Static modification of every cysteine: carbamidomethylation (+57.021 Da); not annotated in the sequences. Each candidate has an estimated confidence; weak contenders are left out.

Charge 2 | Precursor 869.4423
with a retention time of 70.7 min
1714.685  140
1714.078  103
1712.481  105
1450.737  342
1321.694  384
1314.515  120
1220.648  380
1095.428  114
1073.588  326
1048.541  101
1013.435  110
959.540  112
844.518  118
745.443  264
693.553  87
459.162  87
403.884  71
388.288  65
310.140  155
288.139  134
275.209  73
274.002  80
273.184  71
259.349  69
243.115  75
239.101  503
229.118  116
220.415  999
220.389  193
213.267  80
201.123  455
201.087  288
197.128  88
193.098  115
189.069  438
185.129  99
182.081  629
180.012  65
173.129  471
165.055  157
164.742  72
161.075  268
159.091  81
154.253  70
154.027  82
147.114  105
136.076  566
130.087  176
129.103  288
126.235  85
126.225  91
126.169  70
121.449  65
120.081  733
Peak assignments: y1 147.114, y2 275.209, y3 388.288, y6 745.443, y7 844.518, y8 959.540, y9 1073.588, y10 1220.648, y11 1321.694, y12 1450.737, b2 189.069, b3 288.139, y1-H2O 129.103, y1-NH3 130.087, a2 161.075, imm F 120.081
Plausible peptides:
- GMVETFNDVLEDIKK (0.99)
Modifications: none | Molecular formula: C76H124N18O26S | Calculated mass: 1736.8655 Da | Mass error: +2.6 ppm | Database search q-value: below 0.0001 | Source protein: SD19268p (Dmel\CG8778, A1Z934) | Position in protein: 66-80 | Order not fixed by the main ion series: G1-M2, L10-D12

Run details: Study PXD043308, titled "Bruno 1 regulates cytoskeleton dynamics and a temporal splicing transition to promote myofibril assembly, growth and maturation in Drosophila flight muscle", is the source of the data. The origin of the sample is Drosophila melanogaster. Proteins were digested with trypsin. Spectra from Q Exactive HF, fragmentation method HCD.